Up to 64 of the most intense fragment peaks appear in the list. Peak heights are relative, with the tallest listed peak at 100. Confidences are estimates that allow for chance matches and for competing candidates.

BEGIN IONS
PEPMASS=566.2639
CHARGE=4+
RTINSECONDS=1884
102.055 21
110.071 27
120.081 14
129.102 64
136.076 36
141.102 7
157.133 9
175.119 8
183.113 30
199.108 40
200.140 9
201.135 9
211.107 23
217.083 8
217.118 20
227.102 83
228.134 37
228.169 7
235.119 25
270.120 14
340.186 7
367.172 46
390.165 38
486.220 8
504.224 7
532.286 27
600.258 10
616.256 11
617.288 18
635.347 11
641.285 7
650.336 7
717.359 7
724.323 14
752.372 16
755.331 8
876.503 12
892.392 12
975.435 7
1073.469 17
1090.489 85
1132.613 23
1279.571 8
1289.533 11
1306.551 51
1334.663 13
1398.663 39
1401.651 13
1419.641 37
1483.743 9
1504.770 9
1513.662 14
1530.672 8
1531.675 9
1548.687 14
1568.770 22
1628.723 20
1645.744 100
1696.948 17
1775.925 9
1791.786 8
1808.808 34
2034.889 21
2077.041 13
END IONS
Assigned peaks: 1645.744 = y14 | 1090.489 = y9 | 227.102 = internal PE | 1306.551 = y11 | 367.172 = y3 | 199.108 = internal PT | 390.165 = internal PEY | 1419.641 = y12 | 228.134 = b2 | 136.076 = imm(Y) | 1808.808 = y15 | 110.071 = imm(H) | 235.119 = internal HP | 211.107 = b2-17 | 2034.889 = y17 | 102.055 = imm(E) | 1628.723 = y14-17 | 617.288 = b5 | 1073.469 = y9-17 | 270.120 = y2 | 724.323 = internal PTHNHH | 1548.687 = y13 | 1401.651 = y12-18 | 892.392 = y7 | 616.256 = internal PEYPE | 1289.533 = y11-17 | 600.258 = b5-17 | 1531.675 = y13-17 | 200.140 = a2 | 1530.672 = y13-18 | 1791.786 = y15-17 | 755.331 = y6 | 217.083 = internal SE | 486.220 = y4-18 | 340.186 = internal PEL | 641.285 = y5 | 975.435 = y8-18 | 504.224 = y4
Best hit: LNPEYPELSEPTHNHHPHN
Probability: 0.99
Runners-up: -
Calculated monoisotopic mass: 2261.0250 Da
Protein match: Calponin-1 (Cnn1, Q08091)
Position in protein: 274-292
Species: Mus musculus
Neutral mass: 2261.026 Da

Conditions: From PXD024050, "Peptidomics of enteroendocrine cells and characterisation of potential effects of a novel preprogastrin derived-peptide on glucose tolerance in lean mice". Source species: Mus musculus. Enzyme: none (no digestion step). Spectra were acquired on Q Exactive.